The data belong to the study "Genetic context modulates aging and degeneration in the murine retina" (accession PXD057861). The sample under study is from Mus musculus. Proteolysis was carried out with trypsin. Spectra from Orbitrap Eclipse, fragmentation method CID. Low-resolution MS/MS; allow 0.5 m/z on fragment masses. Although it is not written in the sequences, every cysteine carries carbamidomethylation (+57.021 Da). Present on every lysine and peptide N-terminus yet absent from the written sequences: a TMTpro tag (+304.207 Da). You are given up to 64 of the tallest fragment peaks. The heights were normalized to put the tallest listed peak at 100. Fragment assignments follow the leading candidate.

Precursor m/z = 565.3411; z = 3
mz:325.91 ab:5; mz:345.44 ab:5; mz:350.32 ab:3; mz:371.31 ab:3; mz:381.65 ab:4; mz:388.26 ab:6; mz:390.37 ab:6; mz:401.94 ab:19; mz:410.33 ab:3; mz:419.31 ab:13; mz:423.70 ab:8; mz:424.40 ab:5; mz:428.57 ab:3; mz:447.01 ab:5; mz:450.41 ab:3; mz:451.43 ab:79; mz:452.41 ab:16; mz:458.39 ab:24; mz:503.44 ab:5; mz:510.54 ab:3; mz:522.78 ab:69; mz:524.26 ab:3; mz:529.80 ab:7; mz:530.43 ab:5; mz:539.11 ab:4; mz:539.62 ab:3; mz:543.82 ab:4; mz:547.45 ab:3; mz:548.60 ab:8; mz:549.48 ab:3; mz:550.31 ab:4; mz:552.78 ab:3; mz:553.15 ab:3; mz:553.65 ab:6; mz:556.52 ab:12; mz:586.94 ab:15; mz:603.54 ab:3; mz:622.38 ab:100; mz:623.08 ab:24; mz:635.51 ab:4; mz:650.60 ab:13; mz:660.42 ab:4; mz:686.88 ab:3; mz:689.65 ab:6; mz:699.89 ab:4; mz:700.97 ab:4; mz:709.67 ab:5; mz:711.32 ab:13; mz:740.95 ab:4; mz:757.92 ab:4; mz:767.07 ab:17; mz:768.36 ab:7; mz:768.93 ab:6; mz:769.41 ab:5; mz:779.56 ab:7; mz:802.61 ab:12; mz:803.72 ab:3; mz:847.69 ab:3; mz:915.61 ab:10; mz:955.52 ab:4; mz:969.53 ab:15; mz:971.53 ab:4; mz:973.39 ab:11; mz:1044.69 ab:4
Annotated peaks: 451.43 y1 +K, 650.60 y3 +QA, 779.56 y4 +E, 390.37 y4++, 447.01 y5++ +L, 503.44 y6++ +L, 689.65 b3 +QQQ, 802.61 b4 +L, 401.94 b4++, 915.61 b5 +L, 458.39 b5++, 1044.69 b6 +E, 522.78 b6++, 586.94 b7++ +Q, 622.38 b8++ +A, 452.41 y1 13C, 803.72 b4 13C
Sequence: QQQLLEQAK - 0.99
Modified residues: only the fixed ones | Precursor error: -0.3 ppm | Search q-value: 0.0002 | Protein: Cyclic nucleotide-gated channel beta-1 (Cngb1, E1AZ71) | Location: 1224-1232 | Observed mass: 1693.001 Da | Order taken from the database: Q1-Q3